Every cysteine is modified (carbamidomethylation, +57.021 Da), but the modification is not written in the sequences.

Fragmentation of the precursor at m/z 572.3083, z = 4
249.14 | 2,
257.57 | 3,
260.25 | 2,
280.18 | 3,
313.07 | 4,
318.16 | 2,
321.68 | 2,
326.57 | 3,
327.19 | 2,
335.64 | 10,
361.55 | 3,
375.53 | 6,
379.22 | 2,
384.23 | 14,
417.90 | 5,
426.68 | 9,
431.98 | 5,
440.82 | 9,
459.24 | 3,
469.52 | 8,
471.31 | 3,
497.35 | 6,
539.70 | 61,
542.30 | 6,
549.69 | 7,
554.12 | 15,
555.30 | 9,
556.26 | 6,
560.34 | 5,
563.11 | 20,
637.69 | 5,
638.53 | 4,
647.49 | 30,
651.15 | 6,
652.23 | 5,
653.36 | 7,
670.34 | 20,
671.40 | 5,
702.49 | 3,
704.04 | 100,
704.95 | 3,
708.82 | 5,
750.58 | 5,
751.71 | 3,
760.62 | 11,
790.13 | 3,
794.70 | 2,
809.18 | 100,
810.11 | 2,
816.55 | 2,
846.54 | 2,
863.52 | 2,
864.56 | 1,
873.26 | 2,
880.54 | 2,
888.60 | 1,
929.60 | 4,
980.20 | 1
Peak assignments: b5²⁺ 335.64; b3 379.22; b6²⁺ 384.23; b7²⁺ 440.82; y8²⁺ or y12³⁺ 469.52; y14³⁺ 539.70; b4 542.30; y11²⁺ 647.49; b5-NH3 653.36; b5 670.34; b5+i 671.40; y12²⁺ 704.04; y13²⁺ 760.62; y14²⁺ 809.18; b7-NH3 863.52; b7-NH3+i 864.56
Peptide: QHIYQPLIDQLLAEDKAYK
How sure: fairly confident
Mods: none; Formula: C105H164N26O31; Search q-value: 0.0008; Protein match: Glutamate--tRNA ligase (gltX, A6QEI0); Organism: Staphylococcus aureus; Neutral mass: 2285.204 Da

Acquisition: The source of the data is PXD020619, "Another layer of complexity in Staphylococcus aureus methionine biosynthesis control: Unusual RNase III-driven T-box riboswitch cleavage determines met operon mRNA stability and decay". Origin (species): Staphylococcus aureus subsp. aureus str. Newman. The sample: strain: Newman; material: cells; medium: chemically defined medium without methionine; treatment: methionine addition after methionine deprivation; dose: 10 mM methionine. Proteins were digested with trypsin. Low-resolution MS/MS; allow 0.5 m/z on fragment masses.